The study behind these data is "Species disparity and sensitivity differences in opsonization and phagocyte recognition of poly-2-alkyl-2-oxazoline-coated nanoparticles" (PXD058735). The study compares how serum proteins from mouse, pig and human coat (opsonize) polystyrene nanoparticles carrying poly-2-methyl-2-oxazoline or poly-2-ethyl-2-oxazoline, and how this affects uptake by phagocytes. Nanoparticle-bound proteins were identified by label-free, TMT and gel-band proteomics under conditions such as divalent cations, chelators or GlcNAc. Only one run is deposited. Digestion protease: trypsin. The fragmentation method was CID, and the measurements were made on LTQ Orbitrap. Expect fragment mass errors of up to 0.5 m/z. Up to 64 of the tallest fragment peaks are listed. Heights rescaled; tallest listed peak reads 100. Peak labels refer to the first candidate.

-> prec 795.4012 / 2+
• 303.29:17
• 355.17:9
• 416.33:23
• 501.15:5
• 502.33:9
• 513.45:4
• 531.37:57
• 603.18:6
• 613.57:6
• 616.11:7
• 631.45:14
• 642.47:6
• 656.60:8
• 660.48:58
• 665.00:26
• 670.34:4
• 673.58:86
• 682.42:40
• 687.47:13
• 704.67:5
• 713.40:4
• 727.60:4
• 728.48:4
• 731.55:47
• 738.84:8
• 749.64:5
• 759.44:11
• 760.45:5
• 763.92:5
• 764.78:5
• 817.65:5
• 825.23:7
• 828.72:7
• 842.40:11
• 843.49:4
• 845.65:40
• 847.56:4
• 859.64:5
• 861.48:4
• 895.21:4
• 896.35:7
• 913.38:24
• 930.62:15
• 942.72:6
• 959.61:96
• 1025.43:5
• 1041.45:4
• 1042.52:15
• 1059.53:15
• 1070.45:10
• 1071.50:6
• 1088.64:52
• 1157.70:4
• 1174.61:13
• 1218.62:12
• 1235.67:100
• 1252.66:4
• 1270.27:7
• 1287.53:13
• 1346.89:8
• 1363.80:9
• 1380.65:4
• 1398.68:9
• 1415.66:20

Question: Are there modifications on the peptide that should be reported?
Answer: No, there is none to report.

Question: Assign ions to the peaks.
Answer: 303.29 = y2 +QR; 416.33 = y3 +L; 531.37 = y4 +D; 660.48 = y5 +E; 731.55 = y6 +A; 845.65 = y7 +N; 959.61 = y8 +N; 1088.64 = y9 +E; 1235.67 = y10 +F; 1363.80 = y11 +Q; 682.42 = y11^2; 738.84 = y12^2 +L; 502.33 = b4; 631.45 = b5 +E; 859.64 = b7 +NN; 930.62 = b8 +A; 1059.53 = b9 +E; 1174.61 = b10 +D; 1415.66 = b12 +LQ; 513.45 = y4-H2O; 642.47 = y5-H2O; 713.40 = y6-H2O; 1218.62 = y10-NH3; 673.58 = y11-H2O^2; 613.57 = b5-H2O; 727.60 = b6-H2O; 728.48 = b6-NH3; 1042.52 = b9-NH3; 1157.70 = b10-NH3; 1398.68 = b12-NH3

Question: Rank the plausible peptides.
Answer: LLQFENNAEDLQR (high, 99%)

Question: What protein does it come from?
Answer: Spectrin alpha chain, erythrocytic 1 (SPTA1, A0A8D1I5R7, Sus scrofa), residues 689 to 701 (shared; other genes: 1).

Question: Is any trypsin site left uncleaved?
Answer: Count: 0.